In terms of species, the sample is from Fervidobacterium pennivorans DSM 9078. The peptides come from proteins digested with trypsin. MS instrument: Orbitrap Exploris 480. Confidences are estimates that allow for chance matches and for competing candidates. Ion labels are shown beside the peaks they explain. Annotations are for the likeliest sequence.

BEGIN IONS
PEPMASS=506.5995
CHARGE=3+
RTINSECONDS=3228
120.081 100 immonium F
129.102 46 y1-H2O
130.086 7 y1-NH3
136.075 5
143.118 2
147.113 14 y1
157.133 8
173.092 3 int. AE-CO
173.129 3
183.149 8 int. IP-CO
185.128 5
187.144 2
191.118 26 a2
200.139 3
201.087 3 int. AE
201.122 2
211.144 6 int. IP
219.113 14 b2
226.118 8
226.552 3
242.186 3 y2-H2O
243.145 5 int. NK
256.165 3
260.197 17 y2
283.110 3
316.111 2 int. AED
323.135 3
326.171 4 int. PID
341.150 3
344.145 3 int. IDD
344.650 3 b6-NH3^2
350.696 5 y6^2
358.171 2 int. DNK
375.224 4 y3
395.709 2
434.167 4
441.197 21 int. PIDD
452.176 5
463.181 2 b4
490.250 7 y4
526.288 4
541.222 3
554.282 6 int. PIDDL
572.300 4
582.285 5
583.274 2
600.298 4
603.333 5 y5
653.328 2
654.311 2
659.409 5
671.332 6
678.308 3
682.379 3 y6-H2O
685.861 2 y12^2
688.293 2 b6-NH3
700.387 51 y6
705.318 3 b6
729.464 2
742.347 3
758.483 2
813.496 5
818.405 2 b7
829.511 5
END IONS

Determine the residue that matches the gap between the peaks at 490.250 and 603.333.
Gap 113.083: leucine or isoleucine (L/I), residue mass 113.084.

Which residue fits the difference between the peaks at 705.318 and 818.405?
The interval measures 113.087 and matches leucine or isoleucine (L/I), residue mass 113.084.

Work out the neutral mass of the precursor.
From (m/z − 1.00728) × 3 we get 1516.777 Da.

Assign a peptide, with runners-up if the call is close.
* FAEDNKIPIDDLK	99%

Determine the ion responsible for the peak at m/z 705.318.
At m/z 705.318: b6, corresponding to the first 6 residues (FAEDNK), charge 1+.